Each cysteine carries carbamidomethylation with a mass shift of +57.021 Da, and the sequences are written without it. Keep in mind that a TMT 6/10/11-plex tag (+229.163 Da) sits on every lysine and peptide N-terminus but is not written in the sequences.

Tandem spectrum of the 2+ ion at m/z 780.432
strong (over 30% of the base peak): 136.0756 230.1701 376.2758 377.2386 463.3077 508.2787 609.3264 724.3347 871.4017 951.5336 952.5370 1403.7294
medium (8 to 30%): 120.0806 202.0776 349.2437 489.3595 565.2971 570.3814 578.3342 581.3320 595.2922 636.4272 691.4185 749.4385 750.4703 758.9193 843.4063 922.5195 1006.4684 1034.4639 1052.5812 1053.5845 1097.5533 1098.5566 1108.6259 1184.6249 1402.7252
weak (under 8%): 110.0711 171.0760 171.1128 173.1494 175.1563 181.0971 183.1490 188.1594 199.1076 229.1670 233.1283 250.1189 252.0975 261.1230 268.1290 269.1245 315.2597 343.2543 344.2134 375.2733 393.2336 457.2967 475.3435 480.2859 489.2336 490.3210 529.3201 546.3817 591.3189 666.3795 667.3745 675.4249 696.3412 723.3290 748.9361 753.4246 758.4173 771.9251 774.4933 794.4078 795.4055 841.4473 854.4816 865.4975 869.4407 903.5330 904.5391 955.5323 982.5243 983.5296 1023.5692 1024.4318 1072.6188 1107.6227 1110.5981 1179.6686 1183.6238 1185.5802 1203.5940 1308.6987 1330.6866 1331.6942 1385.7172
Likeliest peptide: FMTPYIDSK - 99%
Theoretical neutral mass: 1558.8471 Da | Intensity explained: 47% | Neutral mass: 1558.849 Da | Order not shown by the fragments: none
Assignments: {"376.28": "y1", "463.31": "y2", "578.33": "y3", "691.42": "y4", "854.48": "y5", "951.53": "y6", "1052.58": "y7", "1183.62": "y8", "377.24": "b1", "508.28": "b2", "609.33": "b3", "869.44": "b5", "982.52": "b6", "1097.55": "b7", "591.32": "b3-H2O", "349.24": "a1", "480.29": "a2", "581.33": "a3", "841.45": "a5", "489.23": "int. PYID", "120.08": "imm(F)", "136.08": "imm(Y)", "230.17": "cleaved tag", "1053.58": "y7 isotope"}

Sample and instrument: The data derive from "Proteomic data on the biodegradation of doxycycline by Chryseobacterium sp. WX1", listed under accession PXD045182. The sample was obtained from Chryseobacterium sp. P567. Experimental condition: strain: WX1; material: cells; time: 24 h; medium: doxycycline degradation medium. Digestion protease: trypsin. Mass spectrometer Orbitrap Exploris 480, fragmentation HCD.